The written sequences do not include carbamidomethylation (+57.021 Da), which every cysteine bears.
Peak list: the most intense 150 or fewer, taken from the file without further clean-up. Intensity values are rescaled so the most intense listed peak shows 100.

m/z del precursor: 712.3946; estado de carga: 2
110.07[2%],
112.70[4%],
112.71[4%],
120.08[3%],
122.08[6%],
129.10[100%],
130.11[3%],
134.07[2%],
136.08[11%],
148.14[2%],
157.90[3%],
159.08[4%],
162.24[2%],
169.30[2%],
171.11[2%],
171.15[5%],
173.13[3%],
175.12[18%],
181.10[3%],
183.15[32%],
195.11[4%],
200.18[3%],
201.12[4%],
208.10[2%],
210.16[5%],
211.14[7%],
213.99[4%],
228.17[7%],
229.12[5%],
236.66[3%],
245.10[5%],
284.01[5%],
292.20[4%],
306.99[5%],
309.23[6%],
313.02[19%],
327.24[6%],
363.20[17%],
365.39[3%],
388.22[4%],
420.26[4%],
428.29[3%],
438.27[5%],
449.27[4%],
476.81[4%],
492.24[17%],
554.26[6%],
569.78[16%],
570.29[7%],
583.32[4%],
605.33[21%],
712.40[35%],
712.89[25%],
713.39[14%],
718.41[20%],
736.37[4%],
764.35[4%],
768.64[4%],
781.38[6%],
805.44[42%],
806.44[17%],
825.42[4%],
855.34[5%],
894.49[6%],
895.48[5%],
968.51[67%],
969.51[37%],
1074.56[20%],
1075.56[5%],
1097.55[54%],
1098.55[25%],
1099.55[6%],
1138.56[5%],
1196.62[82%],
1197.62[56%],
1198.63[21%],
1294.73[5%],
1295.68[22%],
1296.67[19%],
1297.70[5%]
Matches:
#1 KVVEYSLLESTR	99%
Monoisotopic mass: 1422.7718 Da; From protein: Electron transfer flavoprotein beta subunit lysine methyltransferase (ETFBKMT, Q8IXQ9); Position in protein: 235-246; Stretches of unproven order: S10-T11
Annotated peaks: y1 (175.12), y3 (363.20), y4 (492.24), y5 (605.33), y6 (718.41), y7 (805.44), y8 (968.51), y9 (1097.55), y10 (1196.62), y11 (1295.68), b2 (228.17), b3 (327.24), b2-H2O (210.16), b2-NH3 (211.14), b3-H2O (309.23), b4-H2O (438.27), a2 (200.18), precursor++ (712.40), internal-SL-CO (173.13), internal-SL (201.12), internal-VE (229.12), imm Y (136.08), precursor++ 13C (712.89), precursor++ 13C2 (713.39), y7 13C (806.44), y8 13C (969.51), y9 13C (1098.55), y9 13C2 (1099.55), y10 13C (1197.62), y10 13C2 (1198.63), y11 13C (1296.67)

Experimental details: Origin (species): Homo sapiens. Fragmentation technique: HCD.